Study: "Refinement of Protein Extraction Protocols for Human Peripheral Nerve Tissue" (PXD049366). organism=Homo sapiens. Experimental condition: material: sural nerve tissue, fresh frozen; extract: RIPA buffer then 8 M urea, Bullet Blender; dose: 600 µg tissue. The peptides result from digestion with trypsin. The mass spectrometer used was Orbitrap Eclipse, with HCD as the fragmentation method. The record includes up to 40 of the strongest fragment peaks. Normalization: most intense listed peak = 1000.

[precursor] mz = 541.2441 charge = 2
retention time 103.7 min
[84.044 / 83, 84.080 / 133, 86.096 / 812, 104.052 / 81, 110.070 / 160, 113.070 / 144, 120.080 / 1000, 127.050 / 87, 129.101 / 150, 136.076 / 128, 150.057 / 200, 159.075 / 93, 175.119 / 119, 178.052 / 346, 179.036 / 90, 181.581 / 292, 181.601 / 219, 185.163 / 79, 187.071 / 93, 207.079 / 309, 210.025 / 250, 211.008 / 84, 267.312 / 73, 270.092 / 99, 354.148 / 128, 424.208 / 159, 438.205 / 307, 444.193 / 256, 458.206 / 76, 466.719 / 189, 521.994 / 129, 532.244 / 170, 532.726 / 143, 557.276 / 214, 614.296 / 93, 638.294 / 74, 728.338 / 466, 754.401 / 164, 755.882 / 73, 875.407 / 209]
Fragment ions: 150.06 (y1 +M), 207.08 (y2 +G), 354.15 (y3 +F), 638.29 (y6 +LGN), 444.19 (b4), 557.28 (b5 +L), 614.30 (b6 +G), 728.34 (b7 +N), 875.41 (b8 +F), 532.24 (prec-H2O++), 532.73 (prec-NH3++), 84.04 (immonium Q-NH3), 86.10 (immonium L/I), 104.05 (immonium M), 120.08 (immonium F)
Sequences that fit:
  M(+15.99)S(-18.01)VQLGNFGM, 85%
  other, 15%
Mods: oxidation on M1 and dehydration on S2
Formula: C46H72N12O14S2
Theoretical neutral mass: 1080.4732 Da
Precursor mass error: +0.4 ppm
Cleavages seen: 6 of 9
From protein: Asporin (ASPN, Q9BXN1)
Location: 371-380
Measured neutral mass: 1080.474 Da
Stretches of unproven order: M1-Q4